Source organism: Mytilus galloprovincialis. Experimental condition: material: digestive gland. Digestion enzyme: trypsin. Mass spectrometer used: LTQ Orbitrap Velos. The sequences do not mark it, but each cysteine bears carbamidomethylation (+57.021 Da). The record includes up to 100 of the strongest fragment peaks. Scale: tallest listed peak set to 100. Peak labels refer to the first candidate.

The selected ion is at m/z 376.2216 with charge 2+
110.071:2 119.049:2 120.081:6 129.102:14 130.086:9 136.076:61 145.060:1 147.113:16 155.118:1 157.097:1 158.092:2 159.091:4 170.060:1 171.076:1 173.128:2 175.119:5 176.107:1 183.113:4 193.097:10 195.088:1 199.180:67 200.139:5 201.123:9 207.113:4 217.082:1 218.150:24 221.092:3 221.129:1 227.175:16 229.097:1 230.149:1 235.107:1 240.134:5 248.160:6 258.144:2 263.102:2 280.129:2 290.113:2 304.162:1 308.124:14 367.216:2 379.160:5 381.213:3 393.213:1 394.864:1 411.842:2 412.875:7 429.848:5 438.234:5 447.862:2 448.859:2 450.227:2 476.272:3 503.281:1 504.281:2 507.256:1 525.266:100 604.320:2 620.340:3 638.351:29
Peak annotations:
147.113: y1
218.150: y2
381.213: y3
438.234: y4
525.266: y5
638.351: y6
227.175: b2
129.102: y1-H2O
130.086: y1-NH3
200.139: y2-H2O
201.123: y2-NH3
507.256: y5-H2O
620.340: y6-H2O
199.180: a2
367.216: parent-H2O++
145.060: internal-SG
193.097: internal-GY-CO
207.113: internal-YA-CO
221.092: internal-GY
235.107: internal-YA
240.134: internal-ISG-H2O
258.144: internal-ISG
290.113: internal-SGY-H2O
308.124: internal-SGY
379.160: internal-SGYA
136.076: immonium Y
Best hit: IISGYAK - 0.99
Mass error: +1.4 ppm; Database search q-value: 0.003; Residues whose order the peaks leave open: none